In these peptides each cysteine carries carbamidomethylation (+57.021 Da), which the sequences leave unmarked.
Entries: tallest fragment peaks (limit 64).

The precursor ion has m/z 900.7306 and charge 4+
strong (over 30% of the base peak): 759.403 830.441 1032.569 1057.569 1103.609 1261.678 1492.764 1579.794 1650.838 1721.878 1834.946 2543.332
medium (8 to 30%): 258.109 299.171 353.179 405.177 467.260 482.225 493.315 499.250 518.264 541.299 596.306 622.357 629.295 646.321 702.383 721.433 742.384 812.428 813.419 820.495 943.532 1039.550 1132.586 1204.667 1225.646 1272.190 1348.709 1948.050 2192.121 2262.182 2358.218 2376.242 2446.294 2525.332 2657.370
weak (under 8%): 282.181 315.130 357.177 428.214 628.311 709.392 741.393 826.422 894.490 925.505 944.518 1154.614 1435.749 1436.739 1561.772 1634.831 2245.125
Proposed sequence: QIQEFIALNPALANELLAASGSSGTAPDVVEAFKK (prob. 99%)
Theoretical neutral mass: 3598.8883 Da; Intensity explained: 91%; Source protein: Glycylpeptide N-tetradecanoyltransferase (SMACR_07452, A0A8S8ZCQ8); Residues whose order the peaks leave open: Q1-E4, A13-E15, P27-D28, A32-K35
Peak assignments: 493.315 y4 | 622.357 y5 +E | 721.433 y6 +V | 820.495 y7 +V | 1032.569 y9 +PD | 1103.609 y10 +A | 1204.667 y11 +T | 1261.678 y12 +G | 1348.709 y13 +S | 1435.749 y14 +S | 1492.764 y15 +G | 1579.794 y16 +S | 1650.838 y17 +A | 1721.878 y18 +A | 1834.946 y19 +L | 1948.050 y20 +L | 2262.182 y23 +ANE | 2446.294 y25 +AL | 2543.332 y26 +P | 1272.190 y26++ | 2657.370 y27 +N | 499.250 b4 | 646.321 b5 +F | 759.403 b6 +I | 830.441 b7 +A | 943.532 b8 +L | 1057.569 b9 +N | 1154.614 b10 +P | 1225.646 b11 +A | 1561.772 y16-H2O | 2245.125 y23-NH3 | 2358.218 y24-NH3 | 2525.332 y26-H2O | 353.179 b3-NH3 | 482.225 b4-NH3 | 628.311 b5-H2O | 629.295 b5-NH3 | 741.393 b6-H2O | 742.384 b6-NH3 | 812.428 b7-H2O | 813.419 b7-NH3 | 925.505 b8-H2O | 1039.550 b9-H2O | 1634.831 b15-H2O | 258.109 QE internal | 282.181 PAL internal | 299.171 ALN internal | 315.130 ANE internal | 357.177 NEL internal | 405.177 QEF internal | 428.214 LANE internal | 467.260 PALAN internal | 518.264 IQEF internal | 596.306 PALANE internal

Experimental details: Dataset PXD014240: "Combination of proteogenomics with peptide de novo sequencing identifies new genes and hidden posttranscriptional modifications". Taxon: Sordaria macrospora. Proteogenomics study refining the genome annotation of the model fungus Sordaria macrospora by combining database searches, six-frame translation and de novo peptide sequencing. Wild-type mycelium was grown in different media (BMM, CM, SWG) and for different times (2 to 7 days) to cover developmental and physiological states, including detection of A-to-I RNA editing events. Recorded for this sample: strain: R19027 (wild type); genotype: wild type; genome: PRJNA391581; material: mycelium; time: 7 days; medium: BMM liquid medium; method: trypsin digestion, pH 8. For digestion, trypsin was used.